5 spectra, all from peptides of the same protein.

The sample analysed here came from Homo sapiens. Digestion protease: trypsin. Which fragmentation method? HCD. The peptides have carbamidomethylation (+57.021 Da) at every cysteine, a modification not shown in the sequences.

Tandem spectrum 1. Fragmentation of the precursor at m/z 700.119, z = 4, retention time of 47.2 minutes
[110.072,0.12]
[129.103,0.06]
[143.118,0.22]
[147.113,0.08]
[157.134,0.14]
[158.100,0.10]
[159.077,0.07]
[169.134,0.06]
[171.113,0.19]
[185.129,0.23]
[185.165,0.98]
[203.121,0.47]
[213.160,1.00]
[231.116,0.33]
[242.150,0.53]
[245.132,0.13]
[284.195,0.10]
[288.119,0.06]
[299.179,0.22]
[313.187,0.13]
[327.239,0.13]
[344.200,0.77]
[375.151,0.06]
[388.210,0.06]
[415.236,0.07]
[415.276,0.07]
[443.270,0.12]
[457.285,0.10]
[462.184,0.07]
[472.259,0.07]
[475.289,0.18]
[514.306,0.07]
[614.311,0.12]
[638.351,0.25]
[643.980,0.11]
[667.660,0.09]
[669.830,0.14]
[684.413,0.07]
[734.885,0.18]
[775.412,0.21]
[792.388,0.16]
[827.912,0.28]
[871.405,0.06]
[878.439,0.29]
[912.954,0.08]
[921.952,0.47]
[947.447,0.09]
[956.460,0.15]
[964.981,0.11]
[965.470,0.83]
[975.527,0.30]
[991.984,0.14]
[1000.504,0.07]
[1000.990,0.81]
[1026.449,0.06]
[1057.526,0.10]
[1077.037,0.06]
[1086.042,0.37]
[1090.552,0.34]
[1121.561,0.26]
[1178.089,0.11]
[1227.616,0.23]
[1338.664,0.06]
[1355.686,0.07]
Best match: VLMVLAGLASSTADIQHN(deam)TVHYGSALK
Conf.: secure
Matched peaks:
[110.072,0.12] = imm H
[129.103,0.06] = y1-H2O
[143.118,0.22] = int. GL-CO
[147.113,0.08] = y1
[157.134,0.14] = int. LA-CO
[158.100,0.10] = unknown
[159.077,0.07] = int. AS
[169.134,0.06] = unknown
[171.113,0.19] = int. GL
[185.129,0.23] = int. LA
[185.165,0.98] = a2
[203.121,0.47] = int. MV-CO
[213.160,1.00] = b2
[231.116,0.33] = int. MV
[242.150,0.53] = int. IQ
[245.132,0.13] = int. LM
[284.195,0.10] = int. VLA
[288.119,0.06] = int. TAD
[299.179,0.22] = unknown
[313.187,0.13] = int. AGLA
[327.239,0.13] = unknown
[344.200,0.77] = b3
[375.151,0.06] = int. STAD
[388.210,0.06] = y7 2+
[415.236,0.07] = int. MVLA
[415.276,0.07] = a4
[443.270,0.12] = b4
[457.285,0.10] = int. LMVL
[462.184,0.07] = unknown
[472.259,0.07] = unknown
[475.289,0.18] = y5
[514.306,0.07] = unknown
[614.311,0.12] = y11 2+
[638.351,0.25] = y6
[643.980,0.11] = y18 3+
[667.660,0.09] = y19 3+
[669.830,0.14] = y12-NH3 2+
[684.413,0.07] = b7
[734.885,0.18] = y13 2+
[775.412,0.21] = y7
[792.388,0.16] = y14 2+
[827.912,0.28] = y15 2+
[871.405,0.06] = unknown
[878.439,0.29] = y16 2+
[912.954,0.08] = y17-H2O 2+
[921.952,0.47] = y17 2+
[947.447,0.09] = unknown
[956.460,0.15] = y18-H2O 2+
[964.981,0.11] = unknown
[965.470,0.83] = y18 2+
[975.527,0.30] = y9
[991.984,0.14] = y19-H2O 2+
[1000.504,0.07] = unknown
[1000.990,0.81] = y19 2+
[1026.449,0.06] = unknown
[1057.526,0.10] = y20 2+
[1077.037,0.06] = y21-H2O 2+
[1086.042,0.37] = y21 2+
[1090.552,0.34] = y10
[1121.561,0.26] = y22 2+
[1178.089,0.11] = y23 2+
[1227.616,0.23] = y11
[1338.664,0.06] = unknown
[1355.686,0.07] = y12

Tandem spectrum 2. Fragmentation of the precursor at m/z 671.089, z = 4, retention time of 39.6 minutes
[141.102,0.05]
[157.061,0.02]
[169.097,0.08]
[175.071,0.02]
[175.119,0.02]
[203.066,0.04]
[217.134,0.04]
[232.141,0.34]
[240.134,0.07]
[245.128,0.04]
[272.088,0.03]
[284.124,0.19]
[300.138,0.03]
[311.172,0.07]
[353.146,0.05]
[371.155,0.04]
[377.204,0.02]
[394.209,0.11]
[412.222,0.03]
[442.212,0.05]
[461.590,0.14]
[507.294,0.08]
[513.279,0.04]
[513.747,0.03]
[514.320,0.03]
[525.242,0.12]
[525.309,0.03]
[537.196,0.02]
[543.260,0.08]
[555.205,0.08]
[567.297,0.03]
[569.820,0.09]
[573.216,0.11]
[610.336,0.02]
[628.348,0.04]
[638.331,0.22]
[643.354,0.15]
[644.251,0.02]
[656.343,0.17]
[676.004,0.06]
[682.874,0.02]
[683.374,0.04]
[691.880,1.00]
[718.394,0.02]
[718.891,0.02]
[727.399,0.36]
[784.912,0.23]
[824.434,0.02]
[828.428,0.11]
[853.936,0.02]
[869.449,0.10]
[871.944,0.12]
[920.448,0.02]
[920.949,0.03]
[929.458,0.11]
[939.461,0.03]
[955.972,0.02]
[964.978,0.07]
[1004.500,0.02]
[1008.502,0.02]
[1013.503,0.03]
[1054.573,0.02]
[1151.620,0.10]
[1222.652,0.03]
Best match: MPAAATIPAN(deam)SSDAPFIRPGPGTLDGR
Conf.: secure
Matched peaks:
[141.102,0.05] = int. PA-CO
[157.061,0.02] = int. SS-H2O
[169.097,0.08] = int. PA
[175.071,0.02] = int. SS
[175.119,0.02] = y1
[203.066,0.04] = int. N(deam)S
[217.134,0.04] = int. PF-CO
[232.141,0.34] = y2
[240.134,0.07] = int. PAA
[245.128,0.04] = int. PF
[272.088,0.03] = unknown
[284.124,0.19] = int. PAN(deam)
[300.138,0.03] = b3
[311.172,0.07] = int. PAAA
[353.146,0.05] = unknown
[371.155,0.04] = int. PAN(deam)S
[377.204,0.02] = unknown
[394.209,0.11] = unknown
[412.222,0.03] = int. PAAAT
[442.212,0.05] = b5
[461.590,0.14] = y13 3+
[507.294,0.08] = unknown
[513.279,0.04] = y10 2+
[513.747,0.03] = unknown
[514.320,0.03] = unknown
[525.242,0.12] = unknown
[525.309,0.03] = unknown
[537.196,0.02] = unknown
[543.260,0.08] = b6
[555.205,0.08] = unknown
[567.297,0.03] = unknown
[569.820,0.09] = y11 2+
[573.216,0.11] = int. PAN(deam)SSD
[610.336,0.02] = unknown
[628.348,0.04] = a7
[638.331,0.22] = b7-H2O
[643.354,0.15] = y12 2+
[644.251,0.02] = unknown
[656.343,0.17] = b7
[676.004,0.06] = y20 3+
[682.874,0.02] = y13-H2O 2+
[683.374,0.04] = y13-NH3 2+
[691.880,1.00] = y13 2+
[718.394,0.02] = y14-H2O 2+
[718.891,0.02] = y14-NH3 2+
[727.399,0.36] = y14 2+
[784.912,0.23] = y15 2+
[824.434,0.02] = b9
[828.428,0.11] = y16 2+
[853.936,0.02] = unknown
[869.449,0.10] = y9
[871.944,0.12] = y17 2+
[920.448,0.02] = y18-H2O 2+
[920.949,0.03] = y18-NH3 2+
[929.458,0.11] = y18 2+
[939.461,0.03] = b10
[955.972,0.02] = y19-H2O 2+
[964.978,0.07] = y19 2+
[1004.500,0.02] = y20-H2O 2+
[1008.502,0.02] = unknown
[1013.503,0.03] = y20 2+
[1054.573,0.02] = unknown
[1151.620,0.10] = unknown
[1222.652,0.03] = unknown

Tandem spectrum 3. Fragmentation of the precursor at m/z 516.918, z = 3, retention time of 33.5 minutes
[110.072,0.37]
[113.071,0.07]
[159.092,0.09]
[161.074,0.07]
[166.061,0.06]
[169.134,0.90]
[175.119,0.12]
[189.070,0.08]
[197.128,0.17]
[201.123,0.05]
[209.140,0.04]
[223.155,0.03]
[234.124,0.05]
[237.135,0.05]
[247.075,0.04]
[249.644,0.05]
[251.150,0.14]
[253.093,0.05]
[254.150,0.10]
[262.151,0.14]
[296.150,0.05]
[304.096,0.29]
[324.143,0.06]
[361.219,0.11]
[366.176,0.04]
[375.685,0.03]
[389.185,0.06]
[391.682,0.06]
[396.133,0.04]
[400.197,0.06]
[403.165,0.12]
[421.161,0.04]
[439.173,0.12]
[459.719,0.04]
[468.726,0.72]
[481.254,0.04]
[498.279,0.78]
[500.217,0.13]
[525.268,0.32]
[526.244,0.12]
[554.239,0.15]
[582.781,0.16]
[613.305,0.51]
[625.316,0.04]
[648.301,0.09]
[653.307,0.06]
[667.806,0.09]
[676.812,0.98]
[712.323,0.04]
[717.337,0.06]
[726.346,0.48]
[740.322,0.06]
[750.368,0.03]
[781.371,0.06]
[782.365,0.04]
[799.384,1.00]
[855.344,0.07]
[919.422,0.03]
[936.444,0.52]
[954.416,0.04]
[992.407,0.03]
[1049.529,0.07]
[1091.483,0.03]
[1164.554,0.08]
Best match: PVGMDIHWDHVSR
Conf.: secure
Matched peaks:
[110.072,0.37] = imm H
[113.071,0.07] = unknown
[159.092,0.09] = imm W
[161.074,0.07] = int. GM-CO
[166.061,0.06] = unknown
[169.134,0.90] = a2
[175.119,0.12] = y1
[189.070,0.08] = int. GM
[197.128,0.17] = b2
[201.123,0.05] = unknown
[209.140,0.04] = int. HV-CO
[223.155,0.03] = int. IH-CO
[234.124,0.05] = unknown
[237.135,0.05] = int. HV
[247.075,0.04] = int. MD
[249.644,0.05] = y4 2+
[251.150,0.14] = int. IH
[253.093,0.05] = int. DH
[254.150,0.10] = b3
[262.151,0.14] = y2
[296.150,0.05] = int. HW-CO
[304.096,0.29] = int. GMD
[324.143,0.06] = int. HW
[361.219,0.11] = y3
[366.176,0.04] = int. DIH
[375.685,0.03] = b7 2+
[389.185,0.06] = unknown
[391.682,0.06] = y6-NH3 2+
[396.133,0.04] = unknown
[400.197,0.06] = y6 2+
[403.165,0.12] = int. VGMD
[421.161,0.04] = unknown
[439.173,0.12] = int. HWD
[459.719,0.04] = b8-H2O 2+
[468.726,0.72] = b8 2+
[481.254,0.04] = y4-NH3
[498.279,0.78] = y4
[500.217,0.13] = b5
[525.268,0.32] = y8 2+
[526.244,0.12] = unknown
[554.239,0.15] = unknown
[582.781,0.16] = y9 2+
[613.305,0.51] = b6
[625.316,0.04] = unknown
[648.301,0.09] = y10 2+
[653.307,0.06] = unknown
[667.806,0.09] = y11-H2O 2+
[676.812,0.98] = y11 2+
[712.323,0.04] = unknown
[717.337,0.06] = y12-H2O 2+
[726.346,0.48] = y12 2+
[740.322,0.06] = unknown
[750.368,0.03] = b7
[781.371,0.06] = y6-H2O
[782.365,0.04] = y6-NH3
[799.384,1.00] = y6
[855.344,0.07] = unknown
[919.422,0.03] = y7-NH3
[936.444,0.52] = b8
[954.416,0.04] = unknown
[992.407,0.03] = unknown
[1049.529,0.07] = y8
[1091.483,0.03] = unknown
[1164.554,0.08] = y9

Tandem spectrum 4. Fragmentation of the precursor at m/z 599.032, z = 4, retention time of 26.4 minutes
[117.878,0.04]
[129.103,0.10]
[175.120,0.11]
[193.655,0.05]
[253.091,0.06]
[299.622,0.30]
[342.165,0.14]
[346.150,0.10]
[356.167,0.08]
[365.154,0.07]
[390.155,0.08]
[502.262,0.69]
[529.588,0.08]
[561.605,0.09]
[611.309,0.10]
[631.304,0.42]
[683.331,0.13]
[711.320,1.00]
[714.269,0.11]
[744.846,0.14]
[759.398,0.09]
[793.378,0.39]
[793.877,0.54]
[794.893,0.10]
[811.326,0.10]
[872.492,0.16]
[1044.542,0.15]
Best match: (pyro)-QPHHDLPPGGSQDGDLKEPTER
Conf.: secure
Matched peaks:
[117.878,0.04] = unknown
[129.103,0.10] = unknown
[175.120,0.11] = y1
[193.655,0.05] = unknown
[253.091,0.06] = unknown
[299.622,0.30] = b5 2+
[342.165,0.14] = unknown
[346.150,0.10] = b3
[356.167,0.08] = b6 2+
[365.154,0.07] = unknown
[390.155,0.08] = int. HHD
[502.262,0.69] = y4
[529.588,0.08] = unknown
[561.605,0.09] = y16 3+
[611.309,0.10] = unknown
[631.304,0.42] = y5
[683.331,0.13] = y19 3+
[711.320,1.00] = b6
[714.269,0.11] = unknown
[744.846,0.14] = y14 2+
[759.398,0.09] = y6
[793.378,0.39] = y15 2+
[793.877,0.54] = y15 2+ isotope
[794.893,0.10] = unknown
[811.326,0.10] = unknown
[872.492,0.16] = y7
[1044.542,0.15] = y9

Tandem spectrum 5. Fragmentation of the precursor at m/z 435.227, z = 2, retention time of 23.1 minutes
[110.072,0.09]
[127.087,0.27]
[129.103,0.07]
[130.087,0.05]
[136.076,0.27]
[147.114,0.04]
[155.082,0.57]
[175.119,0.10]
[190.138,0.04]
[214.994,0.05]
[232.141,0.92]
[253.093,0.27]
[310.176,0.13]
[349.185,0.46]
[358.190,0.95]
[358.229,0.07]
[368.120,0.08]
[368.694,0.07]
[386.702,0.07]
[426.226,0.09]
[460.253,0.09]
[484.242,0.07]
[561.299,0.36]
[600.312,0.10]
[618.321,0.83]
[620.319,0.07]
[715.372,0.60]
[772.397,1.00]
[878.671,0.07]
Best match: PGPGTLDGR
Conf.: secure
Matched peaks:
[110.072,0.09] = unknown
[127.087,0.27] = a2
[129.103,0.07] = unknown
[130.087,0.05] = unknown
[136.076,0.27] = unknown
[147.114,0.04] = unknown
[155.082,0.57] = b2
[175.119,0.10] = y1
[190.138,0.04] = unknown
[214.994,0.05] = unknown
[232.141,0.92] = y2
[253.093,0.27] = unknown
[310.176,0.13] = unknown
[349.185,0.46] = y7-H2O 2+
[358.190,0.95] = y7 2+
[358.229,0.07] = unknown
[368.120,0.08] = unknown
[368.694,0.07] = unknown
[386.702,0.07] = y8 2+
[426.226,0.09] = precursor-H2O 2+
[460.253,0.09] = y4
[484.242,0.07] = int. PGTLD
[561.299,0.36] = y5
[600.312,0.10] = y6-H2O
[618.321,0.83] = y6
[620.319,0.07] = unknown
[715.372,0.60] = y7
[772.397,1.00] = y8
[878.671,0.07] = unknown

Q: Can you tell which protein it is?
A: Carbohydrate sulfotransferase 8 (CHST8, Q9H2A9).

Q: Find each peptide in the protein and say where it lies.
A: QPHHDLPPGGSQDGDLKEPTER (53-74), MPAAATIPANSSDAPFIRPGPGTLDGR (119-145), PGPGTLDGR (137-145), VLMVLAGLASSTADIQHNTVHYGSALK (208-234), PVGMDIHWDHVSR (321-333).

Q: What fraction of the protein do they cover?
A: Residue count: 89 covered of 424 total (21%).